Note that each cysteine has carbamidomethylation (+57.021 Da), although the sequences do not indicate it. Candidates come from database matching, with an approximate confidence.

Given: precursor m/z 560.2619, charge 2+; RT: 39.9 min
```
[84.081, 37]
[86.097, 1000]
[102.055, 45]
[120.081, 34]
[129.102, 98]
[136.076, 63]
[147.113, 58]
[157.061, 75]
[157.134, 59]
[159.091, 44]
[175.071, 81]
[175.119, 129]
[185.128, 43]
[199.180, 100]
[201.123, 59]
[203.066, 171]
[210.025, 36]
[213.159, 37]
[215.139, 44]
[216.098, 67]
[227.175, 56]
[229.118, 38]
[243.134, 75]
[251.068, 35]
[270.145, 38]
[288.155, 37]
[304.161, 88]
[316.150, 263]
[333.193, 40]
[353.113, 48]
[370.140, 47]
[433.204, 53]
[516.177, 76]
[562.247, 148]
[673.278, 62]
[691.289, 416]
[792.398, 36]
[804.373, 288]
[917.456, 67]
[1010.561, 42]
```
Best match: SDLLEEEER (99%)
Theoretical neutral mass: 1118.5091 Da; Mass error: +0.1 ppm; Backbone bonds with an ion: 7 of 8; From protein: ENTH domain-containing protein (PLOB_00020169, A0ABN8RFU8); Location: 333-341; Taxon: Porites lobata; Measured neutral mass: 1118.509 Da
Ions assigned: 175.119 [y_1]; 304.161 [y_2]; 433.204 [y_3]; 562.247 [y_4]; 691.289 [y_5]; 804.373 [y_6]; 917.456 [y_7]; 203.066 [b_2]; 316.150 [b_3]; 673.278 [y_5-18]; 175.071 [a_2]; 288.155 [a_3]; 199.180 [int LL-28]; 201.123 [int DL-28]; 215.139 [int LE-28]; 227.175 [int LL]; 229.118 [int DL]; 243.134 [int LE]; 86.097 [L/I immonium]; 102.055 [E immonium]

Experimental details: The sample analysed here came from Porites lobata. Sample conditions: material: coral fragment; extract: host S9 post-mitochondrial protein fraction, tryptic digest. Digestion: trypsin. Mass spectrometer Q Exactive, fragmentation HCD.